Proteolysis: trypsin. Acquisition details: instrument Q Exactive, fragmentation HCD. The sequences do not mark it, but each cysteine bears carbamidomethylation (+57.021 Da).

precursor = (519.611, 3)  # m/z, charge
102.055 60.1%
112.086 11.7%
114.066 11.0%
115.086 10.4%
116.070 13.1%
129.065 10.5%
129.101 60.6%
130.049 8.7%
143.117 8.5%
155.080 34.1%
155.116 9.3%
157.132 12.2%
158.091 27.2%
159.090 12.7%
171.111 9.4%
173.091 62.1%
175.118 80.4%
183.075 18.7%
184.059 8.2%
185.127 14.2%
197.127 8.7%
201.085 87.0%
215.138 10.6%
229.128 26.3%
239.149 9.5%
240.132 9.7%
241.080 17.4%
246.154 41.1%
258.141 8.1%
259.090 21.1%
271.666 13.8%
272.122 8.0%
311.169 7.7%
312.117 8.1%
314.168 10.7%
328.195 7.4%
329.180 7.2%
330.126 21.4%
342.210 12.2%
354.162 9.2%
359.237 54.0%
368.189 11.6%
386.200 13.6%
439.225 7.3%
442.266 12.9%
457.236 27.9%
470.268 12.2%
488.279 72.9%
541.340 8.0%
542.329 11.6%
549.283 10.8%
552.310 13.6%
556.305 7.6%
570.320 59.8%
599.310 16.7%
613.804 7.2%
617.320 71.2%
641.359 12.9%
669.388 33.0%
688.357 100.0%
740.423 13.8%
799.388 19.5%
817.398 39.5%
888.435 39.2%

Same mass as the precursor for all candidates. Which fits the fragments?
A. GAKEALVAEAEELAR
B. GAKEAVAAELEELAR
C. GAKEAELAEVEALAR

The answer is A. The matched b and y ions number 14 for A, 10 for B and 7 for C.

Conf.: 0.99
Ions assigned: 102.06 -> immonium E; 112.09 -> immonium R-NH3; 129.07 -> b2; 143.12 -> internal VA-CO; 157.13 -> internal AL-CO; 158.09 -> y1-NH3; 171.11 -> internal VA; 173.09 -> internal EA-CO; 175.12 -> y1; 183.08 -> internal EA-H2O; 185.13 -> internal AL; 201.09 -> internal EA; 229.13 -> y2-NH3; 239.15 -> b3-H2O; 240.13 -> b3-NH3; 241.08 -> internal EE-H2O; 246.15 -> y2; 258.14 -> internal KE; 259.09 -> internal EE; 272.12 -> internal AEA; 311.17 -> internal AKE-H2O; 312.12 -> internal EAE-H2O; 314.17 -> internal EAL; 329.18 -> internal AKE; 330.13 -> internal EAE; 342.21 -> y3-NH3; 359.24 -> y3; 368.19 -> b4-H2O; 386.20 -> b4; 439.23 -> b5-H2O; 442.27 -> internal KEAL; 457.24 -> b5; 470.27 -> y4-H2O; 488.28 -> y4; 542.33 -> a6; 552.31 -> b6-H2O; 570.32 -> b6; 599.31 -> y5-H2O; 617.32 -> y5; 669.39 -> b7; 688.36 -> y6; 740.42 -> b8; 799.39 -> y7-H2O; 817.40 -> y7; 888.44 -> y8